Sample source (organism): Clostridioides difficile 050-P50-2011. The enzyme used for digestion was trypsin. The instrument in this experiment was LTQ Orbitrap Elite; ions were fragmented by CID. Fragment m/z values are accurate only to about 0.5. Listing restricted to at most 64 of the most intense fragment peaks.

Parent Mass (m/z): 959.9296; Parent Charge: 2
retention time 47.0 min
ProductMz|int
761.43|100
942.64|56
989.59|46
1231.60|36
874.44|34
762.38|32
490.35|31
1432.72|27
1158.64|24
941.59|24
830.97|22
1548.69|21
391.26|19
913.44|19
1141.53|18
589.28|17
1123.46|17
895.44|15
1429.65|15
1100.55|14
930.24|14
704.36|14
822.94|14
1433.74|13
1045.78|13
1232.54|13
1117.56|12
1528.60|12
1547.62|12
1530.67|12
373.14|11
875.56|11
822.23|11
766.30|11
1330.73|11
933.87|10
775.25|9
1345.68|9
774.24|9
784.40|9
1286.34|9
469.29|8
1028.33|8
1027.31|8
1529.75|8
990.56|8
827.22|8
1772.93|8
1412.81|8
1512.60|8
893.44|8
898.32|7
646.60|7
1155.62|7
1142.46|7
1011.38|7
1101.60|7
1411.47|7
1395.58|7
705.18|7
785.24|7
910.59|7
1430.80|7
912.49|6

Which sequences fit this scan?
EEIDSNNQDIGDVVEDK
How sure: very strong

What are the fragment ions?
[(373.14, "y3-18"), (391.26, "y3"), (469.29, "b4-18"), (490.35, "y4"), (589.28, "y5"), (704.36, "y6"), (705.18, "y6 13C"), (761.43, "y7"), (762.38, "y7 13C"), (774.24, "a7 or y14^2"), (784.40, "b7-18"), (830.97, "y15^2"), (874.44, "y8"), (875.56, "y8 13C"), (895.44, "y16^2"), (912.49, "b8-18"), (913.44, "b8-17"), (989.59, "y9"), (990.56, "y9 13C"), (1027.31, "b9-18"), (1028.33, "b9-17"), (1100.55, "y10-17"), (1101.60, "y10-17 13C"), (1117.56, "y10"), (1141.53, "b10-17"), (1142.46, "b10-17 13C"), (1158.64, "b10"), (1231.60, "y11"), (1232.54, "y11 13C"), (1330.73, "b12"), (1345.68, "y12"), (1429.65, "b13"), (1430.80, "b13 13C"), (1432.72, "y13"), (1433.74, "y13 13C"), (1528.60, "b14"), (1530.67, "y14-17"), (1547.62, "y14")]

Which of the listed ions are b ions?
b10, b12, b13 and b14.

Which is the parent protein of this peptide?
Sporulation protein (SAMEA1402399_00006, A0AB74Q5F0), residues 415 to 431 (not unique: other genes encoding it, 2).